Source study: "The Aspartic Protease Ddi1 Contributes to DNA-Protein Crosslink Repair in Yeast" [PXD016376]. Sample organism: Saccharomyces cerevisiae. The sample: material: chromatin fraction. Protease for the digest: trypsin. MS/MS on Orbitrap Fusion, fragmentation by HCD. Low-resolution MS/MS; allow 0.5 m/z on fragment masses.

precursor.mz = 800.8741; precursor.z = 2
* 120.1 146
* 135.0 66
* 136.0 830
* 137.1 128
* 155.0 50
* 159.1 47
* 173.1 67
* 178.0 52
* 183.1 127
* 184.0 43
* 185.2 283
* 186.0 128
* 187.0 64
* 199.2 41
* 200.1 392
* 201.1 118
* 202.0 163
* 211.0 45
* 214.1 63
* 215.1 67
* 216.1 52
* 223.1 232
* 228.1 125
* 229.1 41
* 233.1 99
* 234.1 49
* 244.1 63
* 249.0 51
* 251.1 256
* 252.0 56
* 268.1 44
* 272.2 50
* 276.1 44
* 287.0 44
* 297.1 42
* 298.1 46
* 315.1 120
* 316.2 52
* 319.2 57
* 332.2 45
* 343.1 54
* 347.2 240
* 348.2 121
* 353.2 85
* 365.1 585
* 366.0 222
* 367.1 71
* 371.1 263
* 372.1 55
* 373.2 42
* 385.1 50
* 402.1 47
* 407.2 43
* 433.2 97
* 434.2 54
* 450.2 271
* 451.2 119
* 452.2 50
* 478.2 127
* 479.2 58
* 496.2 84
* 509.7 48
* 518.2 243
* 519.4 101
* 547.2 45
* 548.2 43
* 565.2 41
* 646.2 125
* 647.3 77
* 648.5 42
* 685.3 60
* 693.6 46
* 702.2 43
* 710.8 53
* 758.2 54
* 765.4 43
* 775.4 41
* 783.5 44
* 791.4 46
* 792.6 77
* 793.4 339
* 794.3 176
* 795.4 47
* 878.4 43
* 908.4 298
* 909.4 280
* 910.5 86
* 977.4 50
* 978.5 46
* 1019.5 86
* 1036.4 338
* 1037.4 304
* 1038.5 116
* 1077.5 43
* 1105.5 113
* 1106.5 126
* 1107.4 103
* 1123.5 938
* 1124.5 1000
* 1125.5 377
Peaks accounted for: y1 185.2 | y2 371.1 | y3 518.2 | y4 646.2 | y5 793.4 | y6 908.4 | y7 1036.4 | y8 1123.5 | b2 251.1 | b3 365.1 | b4 478.2 | b5 565.2 | y2-H2O 353.2 | y5-H2O 775.4 | y7-NH3 1019.5 | y8-H2O 1105.5 | y8-NH3 1106.5 | b2-H2O 233.1 | b3-H2O 347.2 | b5-H2O 547.2 | a2 223.1 | a4 450.2 | F immonium 120.1 | W immonium 159.1 | y2 M+1 372.1 | y3 M+1 519.4 | y5 M+1 794.3 | y8-NH3 M+1 1107.4
Hits:
#1 YSNISQDFQFWR[+10.0083]: 0.99
PTMs: a heavy SILAC label on R12; Elemental formula: C68[13C]6H99N15[15N]4O21; Theoretical neutral mass: 1599.7346 Da; Explained intensity: 43%; Bonds covered: 10 of 11; Protein match: ABC transporter ATP-binding protein ARB1 (ARB1, P40024); Position in protein: 485-496; Species: Saccharomyces cerevisiae; Neutral mass: 1599.734 Da; Residues the ladder does not order: Y1-S2